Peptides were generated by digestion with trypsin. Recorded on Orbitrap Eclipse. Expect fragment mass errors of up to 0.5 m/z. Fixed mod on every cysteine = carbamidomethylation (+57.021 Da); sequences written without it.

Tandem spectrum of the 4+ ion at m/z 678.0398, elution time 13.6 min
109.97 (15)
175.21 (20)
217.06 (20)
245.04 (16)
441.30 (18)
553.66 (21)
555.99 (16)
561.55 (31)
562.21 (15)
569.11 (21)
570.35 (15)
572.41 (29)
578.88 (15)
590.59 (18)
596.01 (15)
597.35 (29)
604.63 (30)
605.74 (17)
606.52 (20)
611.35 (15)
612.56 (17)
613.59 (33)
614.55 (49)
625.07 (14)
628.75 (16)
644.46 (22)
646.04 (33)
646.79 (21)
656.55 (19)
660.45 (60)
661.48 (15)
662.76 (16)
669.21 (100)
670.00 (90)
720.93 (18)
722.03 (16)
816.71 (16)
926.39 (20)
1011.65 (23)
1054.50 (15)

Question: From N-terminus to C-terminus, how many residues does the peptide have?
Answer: Its length is 25 residues.

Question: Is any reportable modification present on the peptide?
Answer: No.

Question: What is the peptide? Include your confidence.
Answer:
#1 DEAASHEDAQSQETAQGDNQGVHER [99%]

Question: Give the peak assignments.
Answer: y1 +R = 175.21 | y3 +HE = 441.30 | y5 +GV = 597.35 | y9 = 1011.65 | y12^2 +TAQ = 656.55 | y13^2 +E = 720.93 | b2 +DE = 245.04 | b6 = 611.35 | b9 +EDA = 926.39 | b10 +Q = 1054.50 | a2 = 217.06

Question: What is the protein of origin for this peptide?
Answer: Serine aminopeptidase S33 domain-containing protein (TGME49_286580, S8F5C0), residues 656 to 680.

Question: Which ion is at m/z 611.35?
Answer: What appears at m/z 611.35 is b6, namely the first 6 residues (DEAASH), charge 1+.